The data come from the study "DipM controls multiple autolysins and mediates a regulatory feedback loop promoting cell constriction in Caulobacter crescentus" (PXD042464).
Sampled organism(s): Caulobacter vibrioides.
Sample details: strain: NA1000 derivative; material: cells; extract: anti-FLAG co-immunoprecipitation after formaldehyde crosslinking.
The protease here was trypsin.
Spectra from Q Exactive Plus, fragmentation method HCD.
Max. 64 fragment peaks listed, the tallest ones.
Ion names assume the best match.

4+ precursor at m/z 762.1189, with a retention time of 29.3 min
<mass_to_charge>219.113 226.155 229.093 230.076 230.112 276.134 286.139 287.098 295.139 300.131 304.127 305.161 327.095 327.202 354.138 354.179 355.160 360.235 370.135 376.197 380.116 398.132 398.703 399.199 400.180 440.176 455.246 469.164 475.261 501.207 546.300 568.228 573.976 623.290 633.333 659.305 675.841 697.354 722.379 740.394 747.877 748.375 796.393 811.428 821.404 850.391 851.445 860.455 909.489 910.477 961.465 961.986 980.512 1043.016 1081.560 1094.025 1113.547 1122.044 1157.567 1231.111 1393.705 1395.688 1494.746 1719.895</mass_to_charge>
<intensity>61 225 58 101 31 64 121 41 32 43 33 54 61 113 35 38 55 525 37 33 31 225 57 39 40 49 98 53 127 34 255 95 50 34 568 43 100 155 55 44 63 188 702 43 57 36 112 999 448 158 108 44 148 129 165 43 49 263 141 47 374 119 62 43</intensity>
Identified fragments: y16++ at 860.455; y7 at 796.393; y6 at 633.333; y3 at 360.235; y8 at 909.489; y13 at 1393.705; y21++ at 1122.044; y5 at 546.300; PK internal at 226.155; y21+++ at 748.375; y10 at 1081.560; y13++ at 697.354; y9 at 980.512; y22++ at 1157.567; y19++ at 1043.016; y4 at 475.261; b3 at 286.139; PKT internal at 327.202; y16-H2O++ at 851.445; DN internal at 230.076; y8++ at 455.246; b7-NH3 at 568.228; GAF internal at 276.134; y14++ at 747.877; y14 at 1494.746; AF internal at 219.113; NGG internal at 229.093; y7++ at 398.703; y16+++ at 573.976; y21-NH3++ at 1113.547; b5-NH3 at 440.176; y23++ at 1231.111; y16 at 1719.895; NGGA internal at 300.131; DNG internal at 287.098; b4 at 400.180; QT internal at 230.112
Top hit: VADNGGAFAGTYSDPKTPSQTALYSADGKR (confident)
Elemental formula: C131H201N37O47
Precursor mass error: -0.3 ppm
Explained intensity: 81%
Bonds covered: 17 of 29
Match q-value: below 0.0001
Protein: Xaa-pro dipeptidyl-peptidase (CCNA_02237, A0A0H3CBJ5)
Location: 431-460
Organism: Caulobacter vibrioides